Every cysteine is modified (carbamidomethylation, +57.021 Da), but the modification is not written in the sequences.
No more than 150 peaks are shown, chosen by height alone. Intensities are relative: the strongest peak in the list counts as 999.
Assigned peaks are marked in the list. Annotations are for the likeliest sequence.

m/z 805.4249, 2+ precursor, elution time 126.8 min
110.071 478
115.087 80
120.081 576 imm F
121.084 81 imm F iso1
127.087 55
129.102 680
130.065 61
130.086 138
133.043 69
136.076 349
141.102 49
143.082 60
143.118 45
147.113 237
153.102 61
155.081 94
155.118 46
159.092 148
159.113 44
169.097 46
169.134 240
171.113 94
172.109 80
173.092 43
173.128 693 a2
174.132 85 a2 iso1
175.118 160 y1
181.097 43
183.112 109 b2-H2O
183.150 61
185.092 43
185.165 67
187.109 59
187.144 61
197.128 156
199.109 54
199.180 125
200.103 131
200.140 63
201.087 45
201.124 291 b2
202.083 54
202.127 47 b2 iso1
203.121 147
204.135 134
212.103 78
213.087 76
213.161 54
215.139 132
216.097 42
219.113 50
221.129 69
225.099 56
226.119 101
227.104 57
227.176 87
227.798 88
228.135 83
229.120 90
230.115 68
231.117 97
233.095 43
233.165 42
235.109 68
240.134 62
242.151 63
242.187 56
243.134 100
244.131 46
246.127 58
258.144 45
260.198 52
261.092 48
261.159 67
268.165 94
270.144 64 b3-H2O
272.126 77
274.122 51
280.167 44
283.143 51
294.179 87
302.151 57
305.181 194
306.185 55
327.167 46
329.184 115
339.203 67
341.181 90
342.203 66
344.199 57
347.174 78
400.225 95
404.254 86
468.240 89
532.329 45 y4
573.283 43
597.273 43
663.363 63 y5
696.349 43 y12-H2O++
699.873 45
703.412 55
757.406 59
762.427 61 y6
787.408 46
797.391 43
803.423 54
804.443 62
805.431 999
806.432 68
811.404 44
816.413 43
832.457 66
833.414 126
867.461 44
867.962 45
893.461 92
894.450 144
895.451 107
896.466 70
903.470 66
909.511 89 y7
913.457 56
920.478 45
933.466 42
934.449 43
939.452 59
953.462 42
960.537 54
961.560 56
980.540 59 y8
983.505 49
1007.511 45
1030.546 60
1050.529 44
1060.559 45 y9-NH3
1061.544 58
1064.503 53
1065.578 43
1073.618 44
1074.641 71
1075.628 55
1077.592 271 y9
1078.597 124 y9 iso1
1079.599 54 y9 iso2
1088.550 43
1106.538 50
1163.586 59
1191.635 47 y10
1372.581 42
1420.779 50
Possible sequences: {"LSSMNPAFVMPFLR": "90%"}
Formula: C74H116N18O18S2
Calculated mass: 1608.8156 Da
Error: +12.2 ppm
Share of listed intensity explained: 21%
Protein: Serine/threonine-protein kinase mTOR (Mtor, Q9JLN9)
Position in protein: 718-731
Organism: Mus musculus
Observed mass: 1608.835 Da
Order taken from the database: L1-S2, S3-M4, P11-L13

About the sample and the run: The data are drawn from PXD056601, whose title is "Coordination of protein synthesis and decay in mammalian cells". Organism(s): Mus musculus. enzyme=trypsin. The spectra come from Orbitrap Exploris 480, and fragmentation was by HCD.